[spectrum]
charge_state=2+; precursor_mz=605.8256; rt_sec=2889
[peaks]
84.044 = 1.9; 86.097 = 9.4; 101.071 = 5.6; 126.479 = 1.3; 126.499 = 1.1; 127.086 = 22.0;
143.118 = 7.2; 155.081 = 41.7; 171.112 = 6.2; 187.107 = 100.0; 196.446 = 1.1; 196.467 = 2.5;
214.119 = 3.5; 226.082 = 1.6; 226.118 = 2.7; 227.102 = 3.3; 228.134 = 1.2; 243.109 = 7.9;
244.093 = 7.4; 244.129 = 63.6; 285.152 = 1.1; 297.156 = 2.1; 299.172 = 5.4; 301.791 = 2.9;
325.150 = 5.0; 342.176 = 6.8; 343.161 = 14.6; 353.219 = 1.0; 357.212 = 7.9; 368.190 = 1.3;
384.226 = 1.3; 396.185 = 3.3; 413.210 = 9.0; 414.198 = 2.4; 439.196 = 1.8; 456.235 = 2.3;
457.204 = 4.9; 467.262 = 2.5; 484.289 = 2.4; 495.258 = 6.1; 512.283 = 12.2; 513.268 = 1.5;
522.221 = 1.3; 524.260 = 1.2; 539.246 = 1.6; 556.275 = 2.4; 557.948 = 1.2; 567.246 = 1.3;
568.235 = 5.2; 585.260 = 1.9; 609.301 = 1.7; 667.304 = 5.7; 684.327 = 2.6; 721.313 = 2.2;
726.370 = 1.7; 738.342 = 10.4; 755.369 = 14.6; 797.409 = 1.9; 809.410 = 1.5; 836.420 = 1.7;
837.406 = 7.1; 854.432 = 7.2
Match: AVQNVNEVIGPA
Estimated confidence: near certain
Close rivals: none found
PTMs: none | Elemental formula: C52H87N15O18 | Precursor mass error: +1.1 ppm | Cleavages seen: 8 of 11 | Protein: Enolase (SMACR_00379, A0A8S8ZQ61) | Position in protein: 65-76 | Neutral mass: 1209.637 Da
Identified fragments: {"immonium E-H2O": 84.044, "immonium L/I": 86.097, "immonium Q": 101.071, "GP-CO internal": 127.086, "a2+": 143.118, "GP internal": 155.081, "b2+": 171.112, "y2+": 187.107, "NV internal": 214.119, "NE-H2O internal": 226.082, "y3-H2O+": 226.118, "VQ internal": 228.134, "QN internal": 243.109, "NE internal": 244.093, "y3+": 244.129, "b3+": 299.172, "VNE-H2O internal": 325.150, "VQN internal": 342.176, "VNE internal": 343.161, "y4+": 357.212, "b4-NH3+": 396.185, "b4+": 413.210, "NVNE internal": 457.204, "a5+": 484.289, "b5-NH3+": 495.258, "b5+": 512.283, "b6-NH3+": 609.301, "b7-NH3+": 738.342, "b7+": 755.369, "b8-H2O+": 836.420, "b8-NH3+": 837.406, "b8+": 854.432}

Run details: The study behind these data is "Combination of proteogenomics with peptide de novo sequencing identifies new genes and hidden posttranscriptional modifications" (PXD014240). Origin (species): Sordaria macrospora. The peptides result from digestion with trypsin.